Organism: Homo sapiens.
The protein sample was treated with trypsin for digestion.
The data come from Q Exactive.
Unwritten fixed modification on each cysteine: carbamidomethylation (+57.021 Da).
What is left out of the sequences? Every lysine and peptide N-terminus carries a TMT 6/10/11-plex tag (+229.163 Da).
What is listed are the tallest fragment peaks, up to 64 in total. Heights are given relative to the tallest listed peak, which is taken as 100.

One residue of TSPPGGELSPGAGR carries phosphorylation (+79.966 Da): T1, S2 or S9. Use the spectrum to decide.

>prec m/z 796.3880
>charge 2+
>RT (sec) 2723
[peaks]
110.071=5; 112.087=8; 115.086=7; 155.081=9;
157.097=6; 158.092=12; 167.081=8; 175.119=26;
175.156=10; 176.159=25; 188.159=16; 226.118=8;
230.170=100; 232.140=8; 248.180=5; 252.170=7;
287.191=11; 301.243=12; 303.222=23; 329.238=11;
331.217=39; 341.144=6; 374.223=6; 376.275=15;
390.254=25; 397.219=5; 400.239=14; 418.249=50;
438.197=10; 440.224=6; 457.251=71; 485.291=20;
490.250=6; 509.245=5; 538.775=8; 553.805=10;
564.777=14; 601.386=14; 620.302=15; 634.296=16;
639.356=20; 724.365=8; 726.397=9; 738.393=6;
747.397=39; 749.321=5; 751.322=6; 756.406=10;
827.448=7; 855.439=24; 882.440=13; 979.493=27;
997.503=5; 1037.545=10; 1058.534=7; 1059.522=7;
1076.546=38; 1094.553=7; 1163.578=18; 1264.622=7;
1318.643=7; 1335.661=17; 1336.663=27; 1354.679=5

The modified residue is S9: TSPPGGELS[Phospho]PGAGR. Placement on S9 fits b2 at 418.249, b6 at 726.397 and b7 at 855.439; placement on S2 does not. The fragment evidence, b1 at 331.217, b2 at 418.249 and b7 at 855.439, agrees with S9 but not with T1.

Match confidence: 0.99
Assignments: imm R-NH3 (112.087), internal PG (155.081), y1-NH3 (158.092), y1 (175.119), internal PGA (226.118), cleaved tag (230.170), y2 (232.140), a1 (303.222), b1 (331.217), internal PGGE (341.144), a2 (390.254), b2-H2O (400.239), b2 (418.249), internal PPGGE (438.197), y5-NH3 (440.224), y5 (457.251), y11-H3PO4++ (490.250), y12-H3PO4++ (538.775), y7-H3PO4 (639.356), b6 (726.397), precursor-H3PO4++ (747.397), a7 (827.448), b7 (855.439), y10-H3PO4 (882.440), y11-H3PO4 (979.493), b9-H3PO4 (1037.545), y12-H3PO4 (1076.546), y13-H3PO4 (1163.578)